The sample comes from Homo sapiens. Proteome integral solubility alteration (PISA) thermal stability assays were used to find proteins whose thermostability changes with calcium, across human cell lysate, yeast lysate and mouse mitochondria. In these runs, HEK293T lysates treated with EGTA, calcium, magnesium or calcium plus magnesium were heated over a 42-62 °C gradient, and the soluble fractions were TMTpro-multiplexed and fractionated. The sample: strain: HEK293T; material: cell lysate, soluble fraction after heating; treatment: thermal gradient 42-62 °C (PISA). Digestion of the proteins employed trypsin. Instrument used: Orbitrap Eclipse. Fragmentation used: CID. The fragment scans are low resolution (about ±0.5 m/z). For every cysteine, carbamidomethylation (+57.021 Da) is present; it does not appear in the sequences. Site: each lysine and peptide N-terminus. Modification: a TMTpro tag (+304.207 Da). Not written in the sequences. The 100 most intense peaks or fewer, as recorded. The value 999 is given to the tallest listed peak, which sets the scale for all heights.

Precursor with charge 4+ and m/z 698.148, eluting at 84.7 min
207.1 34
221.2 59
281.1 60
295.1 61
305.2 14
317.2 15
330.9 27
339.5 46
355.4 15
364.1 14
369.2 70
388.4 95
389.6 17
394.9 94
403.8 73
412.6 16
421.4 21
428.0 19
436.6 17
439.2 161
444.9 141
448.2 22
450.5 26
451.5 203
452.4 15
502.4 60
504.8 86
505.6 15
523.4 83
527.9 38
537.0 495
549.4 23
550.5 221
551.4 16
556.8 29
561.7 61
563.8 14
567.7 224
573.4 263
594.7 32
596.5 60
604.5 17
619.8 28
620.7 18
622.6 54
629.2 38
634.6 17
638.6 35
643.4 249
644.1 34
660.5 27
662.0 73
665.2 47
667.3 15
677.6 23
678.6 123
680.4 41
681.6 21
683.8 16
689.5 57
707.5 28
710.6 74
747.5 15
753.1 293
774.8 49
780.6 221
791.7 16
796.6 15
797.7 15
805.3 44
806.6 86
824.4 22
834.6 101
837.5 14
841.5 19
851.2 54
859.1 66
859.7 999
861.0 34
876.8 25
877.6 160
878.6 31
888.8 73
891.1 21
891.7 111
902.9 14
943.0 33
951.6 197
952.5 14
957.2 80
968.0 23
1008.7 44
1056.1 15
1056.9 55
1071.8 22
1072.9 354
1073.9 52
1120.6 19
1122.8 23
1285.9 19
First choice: EGESVAMNYKPSPLQVK
Confidence: 99%
Molecular formula: C106[13C]21H208N24[15N]6O36S | Bond coverage: 11 of 16 | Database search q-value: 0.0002 | Protein: Protein FAM219A (FAM219A, Q8IW50) | Taxon: Homo sapiens
Interpreted peaks: 451.5 -> y1, 550.5 -> y2, 678.6 -> y3, 888.8 -> y5, 444.9 -> y5++, 1072.9 -> y7, 537.0 -> y7++, 753.1 -> y8++, 834.6 -> y9++, 891.7 -> y10++, 957.2 -> y11++, 707.5 -> b4, 806.6 -> b5, 877.6 -> b6, 1008.7 -> b7, 504.8 -> b7++, 1122.8 -> b8, 643.4 -> b9++, 859.7 -> b10++, 951.6 -> b12++, 1056.9 -> b14++, 660.5 -> y3-H2O, 689.5 -> b4-H2O, 452.4 -> y1 isotope, 551.4 -> y2 isotope, 878.6 -> b6 isotope, 1073.9 -> y7 isotope